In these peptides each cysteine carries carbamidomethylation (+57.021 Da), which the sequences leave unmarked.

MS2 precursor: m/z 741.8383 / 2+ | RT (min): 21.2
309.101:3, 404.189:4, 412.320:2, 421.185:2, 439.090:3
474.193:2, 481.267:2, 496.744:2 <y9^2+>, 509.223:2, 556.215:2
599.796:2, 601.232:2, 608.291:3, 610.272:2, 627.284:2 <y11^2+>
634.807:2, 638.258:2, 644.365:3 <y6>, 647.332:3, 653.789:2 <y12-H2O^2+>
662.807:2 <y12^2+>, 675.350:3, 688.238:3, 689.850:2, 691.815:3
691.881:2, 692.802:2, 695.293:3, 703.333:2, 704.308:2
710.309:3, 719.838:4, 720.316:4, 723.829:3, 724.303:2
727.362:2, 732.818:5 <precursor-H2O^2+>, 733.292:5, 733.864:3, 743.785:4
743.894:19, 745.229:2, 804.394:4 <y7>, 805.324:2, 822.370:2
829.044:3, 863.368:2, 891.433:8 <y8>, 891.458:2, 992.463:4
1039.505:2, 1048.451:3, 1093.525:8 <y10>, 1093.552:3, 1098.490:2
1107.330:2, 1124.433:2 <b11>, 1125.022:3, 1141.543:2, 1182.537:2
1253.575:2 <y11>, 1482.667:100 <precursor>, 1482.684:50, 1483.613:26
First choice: TGACTTSCDLGLAR
Estimated probability: 0.90
Also possible: none found
PTMs: only the fixed ones; Mass error: +1.2 ppm; Neutral mass: 1481.662 Da; Order not shown by the fragments: T1-G2, D9-G11, L12-R14

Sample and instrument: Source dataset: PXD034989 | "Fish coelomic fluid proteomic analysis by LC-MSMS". Sample details: organism: Oncorhynchus mykiss. The proteins had been digested by trypsin. Instrument of acquisition: timsTOF Pro.